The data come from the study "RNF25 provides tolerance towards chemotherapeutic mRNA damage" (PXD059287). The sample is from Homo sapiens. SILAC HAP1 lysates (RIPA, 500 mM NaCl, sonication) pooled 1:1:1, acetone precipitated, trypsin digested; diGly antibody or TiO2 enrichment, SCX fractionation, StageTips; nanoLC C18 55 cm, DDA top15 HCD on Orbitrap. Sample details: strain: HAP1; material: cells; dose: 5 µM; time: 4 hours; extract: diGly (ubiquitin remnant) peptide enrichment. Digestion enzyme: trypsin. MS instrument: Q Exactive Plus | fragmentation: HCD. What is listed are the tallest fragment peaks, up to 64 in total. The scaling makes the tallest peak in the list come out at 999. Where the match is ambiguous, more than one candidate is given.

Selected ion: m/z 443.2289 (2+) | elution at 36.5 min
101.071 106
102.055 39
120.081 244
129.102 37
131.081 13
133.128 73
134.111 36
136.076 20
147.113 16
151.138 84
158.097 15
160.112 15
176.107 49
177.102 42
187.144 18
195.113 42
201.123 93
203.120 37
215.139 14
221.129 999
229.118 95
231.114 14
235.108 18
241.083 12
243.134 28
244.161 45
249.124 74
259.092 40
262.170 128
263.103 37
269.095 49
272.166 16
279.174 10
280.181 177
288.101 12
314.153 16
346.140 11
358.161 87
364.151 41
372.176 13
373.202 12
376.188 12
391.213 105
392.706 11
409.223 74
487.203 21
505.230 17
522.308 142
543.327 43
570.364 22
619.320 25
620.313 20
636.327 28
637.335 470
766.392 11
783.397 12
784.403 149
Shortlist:
* TFDLEEK(+4) [80%]
* TFDIEEK(+4) [20%]
Precursor neutral mass: 884.443 Da
Peak identities for the leading candidate:
m/z 102.055: E immonium
m/z 120.081: F immonium
m/z 133.128: y1-H2O+
m/z 134.111: y1-NH3+
m/z 151.138: y1+
m/z 201.123: int(DL-CO)
m/z 215.139: int(LE-CO)
m/z 221.129: a2+
m/z 229.118: int(DL)
m/z 231.114: b2-H2O+
m/z 235.108: int(FD-CO)
m/z 241.083: int(EE-H2O)
m/z 243.134: int(LE)
m/z 249.124: b2+
m/z 259.092: int(EE)
m/z 262.170: y2-H2O+
m/z 263.103: int(FD)
m/z 280.181: y2+
m/z 346.140: b3-H2O+
m/z 358.161: int(DLE)
m/z 364.151: b3+
m/z 372.176: int(LEE)
m/z 376.188: int(FDL)
m/z 391.213: y3-H2O+
m/z 392.706: y6++
m/z 409.223: y3+
m/z 487.203: int(DLEE)
m/z 505.230: int(FDLE)
m/z 522.308: y4+
m/z 619.320: y5-H2O+
m/z 620.313: y5-NH3+
m/z 637.335: y5+
m/z 766.392: y6-H2O+
m/z 784.403: y6+